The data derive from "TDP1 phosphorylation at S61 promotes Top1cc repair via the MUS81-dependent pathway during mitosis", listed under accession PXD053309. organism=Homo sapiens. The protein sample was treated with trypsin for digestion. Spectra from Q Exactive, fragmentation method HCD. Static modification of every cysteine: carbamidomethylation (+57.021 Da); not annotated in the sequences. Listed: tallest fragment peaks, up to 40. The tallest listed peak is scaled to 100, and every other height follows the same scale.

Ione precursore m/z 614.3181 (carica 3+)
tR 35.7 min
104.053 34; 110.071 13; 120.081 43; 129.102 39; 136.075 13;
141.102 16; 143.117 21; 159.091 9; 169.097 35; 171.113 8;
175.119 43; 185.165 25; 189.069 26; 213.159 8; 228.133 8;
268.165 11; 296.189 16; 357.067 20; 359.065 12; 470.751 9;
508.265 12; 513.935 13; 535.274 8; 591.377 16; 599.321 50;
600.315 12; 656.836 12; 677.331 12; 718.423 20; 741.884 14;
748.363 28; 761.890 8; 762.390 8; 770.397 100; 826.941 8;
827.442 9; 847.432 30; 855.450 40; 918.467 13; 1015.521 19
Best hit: MGIGGLDKEFSDIFRR, probability 99%
Modifications: none
Elemental formula: C81H129N23O24S
Precursor error: +1.3 ppm
Explained intensity: 59%
Bonds covered: 10 of 15
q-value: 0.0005
Source protein: Vesicle-fusing ATPase (NSF, P46459)
Residues: 218-233
Fragment matches: 175.119: y_1; 591.377: y_4; 296.189: y_4(2+); 470.751: y_7(2+); 535.274: y_8(2+); 599.321: y_9(2+); 656.836: y_10(2+); 741.884: y_12(2+); 770.397: y_13(2+); 513.935: y_13(3+); 826.941: y_14(2+); 855.450: y_15(2+); 189.069: b_2; 761.890: y_13-17(2+); 143.117: internal GI-28; 171.113: internal GI; 228.133: internal GIG; 104.053: imm. M; 120.081: imm. F; 762.390: y_13-17(2+) M+1; 827.442: y_14(2+) M+1